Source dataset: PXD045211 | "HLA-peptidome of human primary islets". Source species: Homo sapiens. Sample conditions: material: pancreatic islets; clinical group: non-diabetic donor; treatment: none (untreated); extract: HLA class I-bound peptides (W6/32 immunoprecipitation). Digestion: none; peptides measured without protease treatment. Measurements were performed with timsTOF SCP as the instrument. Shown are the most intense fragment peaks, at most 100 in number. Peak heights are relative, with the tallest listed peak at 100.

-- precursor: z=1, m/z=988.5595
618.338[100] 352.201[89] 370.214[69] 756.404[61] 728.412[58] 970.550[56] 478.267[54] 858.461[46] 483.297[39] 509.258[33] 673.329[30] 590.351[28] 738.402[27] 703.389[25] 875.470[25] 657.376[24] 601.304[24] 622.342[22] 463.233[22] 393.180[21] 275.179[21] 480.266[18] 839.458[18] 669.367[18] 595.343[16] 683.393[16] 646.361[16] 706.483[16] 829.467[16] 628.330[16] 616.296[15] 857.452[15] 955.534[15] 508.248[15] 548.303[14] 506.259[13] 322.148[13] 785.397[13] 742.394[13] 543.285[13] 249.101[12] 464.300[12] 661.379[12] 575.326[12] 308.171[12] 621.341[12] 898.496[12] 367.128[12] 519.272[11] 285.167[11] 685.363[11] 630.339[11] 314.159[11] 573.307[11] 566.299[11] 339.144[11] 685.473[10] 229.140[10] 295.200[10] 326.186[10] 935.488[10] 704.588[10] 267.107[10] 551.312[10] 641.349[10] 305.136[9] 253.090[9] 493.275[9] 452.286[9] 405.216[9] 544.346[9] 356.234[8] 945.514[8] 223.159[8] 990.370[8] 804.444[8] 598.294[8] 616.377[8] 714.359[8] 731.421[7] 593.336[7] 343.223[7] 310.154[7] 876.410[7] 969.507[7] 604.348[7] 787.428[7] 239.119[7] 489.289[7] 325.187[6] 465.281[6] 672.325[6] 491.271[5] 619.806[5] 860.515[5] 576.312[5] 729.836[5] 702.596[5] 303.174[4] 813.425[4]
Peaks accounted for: y3 (370.21), y4 (483.30), y5 (646.36), y6 (703.39), y7 (804.44), b5 (506.26), b7 (756.40), b8 (857.45), y3-H2O (352.20), y4-H2O (465.28), y5-H2O (628.33), y6-H2O (685.36), b4-H2O (325.19), b7-H2O (738.40), b8-H2O (839.46), a5 (478.27), a7 (728.41), a8 (829.47), p-H2O (970.55), internal-TGY (322.15)
Best candidate: ALTGYLHTI, very high, 99%
Monoisotopic mass: 987.5389 Da | Mass error: +13.4 ppm | Share of listed intensity explained: 37% | Backbone bonds with an ion: 7 of 8 | From protein: FAST kinase domain-containing protein 2, mitochondrial (FASTKD2, Q9NYY8)